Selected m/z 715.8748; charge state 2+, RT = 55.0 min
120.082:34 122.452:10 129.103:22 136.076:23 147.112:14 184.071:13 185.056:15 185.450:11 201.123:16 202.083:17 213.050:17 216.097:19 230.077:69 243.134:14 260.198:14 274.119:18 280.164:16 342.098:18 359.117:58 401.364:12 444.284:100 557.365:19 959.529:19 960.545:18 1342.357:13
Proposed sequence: NDELSSIDLPSLK
Confidence: very high
Modifications: none; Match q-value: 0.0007; Measured neutral mass: 1429.735 Da
Annotated peaks: y1 (147.112), y2 (260.198), y4 (444.284), y5 (557.365), y9 (959.529), b2 (230.077), b3 (359.117), y1-H2O (129.103), b2-NH3 (213.050), b3-NH3 (342.098), a2 (202.083), internal-LS (201.123), internal-EL (243.134)

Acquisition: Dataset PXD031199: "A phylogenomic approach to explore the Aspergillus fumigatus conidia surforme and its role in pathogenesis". The protease used was trypsin. The instrument in this experiment was Q Exactive HF.